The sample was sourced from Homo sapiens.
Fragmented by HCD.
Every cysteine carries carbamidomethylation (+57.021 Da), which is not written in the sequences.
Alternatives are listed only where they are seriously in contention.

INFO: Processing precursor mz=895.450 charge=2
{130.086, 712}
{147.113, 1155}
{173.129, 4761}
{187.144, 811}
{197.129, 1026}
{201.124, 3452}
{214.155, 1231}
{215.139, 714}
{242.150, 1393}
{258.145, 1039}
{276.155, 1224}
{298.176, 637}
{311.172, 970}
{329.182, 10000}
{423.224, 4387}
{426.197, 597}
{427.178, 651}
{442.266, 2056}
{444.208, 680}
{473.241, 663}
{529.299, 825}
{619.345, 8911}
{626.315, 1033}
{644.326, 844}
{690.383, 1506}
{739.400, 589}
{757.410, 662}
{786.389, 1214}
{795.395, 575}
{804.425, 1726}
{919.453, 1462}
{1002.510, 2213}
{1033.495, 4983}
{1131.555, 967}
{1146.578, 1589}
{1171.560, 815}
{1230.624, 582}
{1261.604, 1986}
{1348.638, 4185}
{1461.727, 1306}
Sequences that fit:
1. SIQISDINDNAPVFEK [99%]
Mods: none
Chemical formula: C78H124N20O28
Monoisotopic mass: 1788.8894 Da
Organism: Homo sapiens
Measured neutral mass: 1788.885 Da
Labelled peaks: 329.182 = b3, 619.345 = y5, 1033.495 = y9, 173.129 = a2, 423.224 = y3, 1348.638 = y12, 201.124 = b2, 442.266 = b4, 1261.604 = y11, 804.425 = y7, 1146.578 = y10, 690.383 = y6, 919.453 = y8, 242.150 = internal IQ, 1461.727 = y13, 214.155 = internal IQ-CO, 276.155 = y2, 786.389 = y14-H2O++, 147.113 = y1, 258.145 = y2-H2O, 626.315 = b6-H2O, 197.129 = internal PV, 311.172 = b3-H2O, 644.326 = b6, 529.299 = b5, 1171.560 = b11, 130.086 = y1-NH3, 444.208 = internal QISD, 473.241 = internal PVFE, 757.410 = b7, 739.400 = b7-H2O, 795.395 = y14++